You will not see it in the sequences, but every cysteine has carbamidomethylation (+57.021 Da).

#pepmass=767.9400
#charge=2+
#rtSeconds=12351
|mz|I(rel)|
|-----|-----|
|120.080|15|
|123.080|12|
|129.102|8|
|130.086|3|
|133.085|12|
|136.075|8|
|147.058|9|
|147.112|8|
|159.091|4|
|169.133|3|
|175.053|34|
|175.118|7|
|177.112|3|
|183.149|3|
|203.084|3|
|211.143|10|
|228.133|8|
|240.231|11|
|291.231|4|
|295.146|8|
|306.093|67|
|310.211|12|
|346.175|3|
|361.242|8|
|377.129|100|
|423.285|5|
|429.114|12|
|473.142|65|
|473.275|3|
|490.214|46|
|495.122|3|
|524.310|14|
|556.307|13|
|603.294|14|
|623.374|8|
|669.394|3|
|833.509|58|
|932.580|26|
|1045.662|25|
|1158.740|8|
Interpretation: (carb)-MMALLVPLVYTIK
Probability: 99%
Lower-ranked matches: none
PTMs: carbamylation on the N-terminus | Molecular formula: C72H123N15O17S2 | Species: Homo sapiens | Measured neutral mass: 1533.865 Da | Residues the ladder does not order: P7-L8, T11-I12
Interpreted peaks: y1-H2O at 129.102, y1-NH3 at 130.086, Imm-Y at 136.075, a1 at 147.058, y1 at 147.112, b1 at 175.053, int PL-CO at 183.149, int MA at 203.084, int PL at 211.143, b2 at 306.093, int LVP at 310.211, y3 at 361.242, b3 at 377.129, int PLVY at 473.275, b4 at 490.214, y4 at 524.310, b5 at 603.294, y5 at 623.374, y7 at 833.509, y8 at 932.580, y9 at 1045.662, y10 at 1158.740

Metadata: Sample from Homo sapiens. Experimental condition: run type: fraction series; strain: HEK293; material: cells; dose: 1 mg peptide; fraction: 04. Fragmentation was carried out by HCD.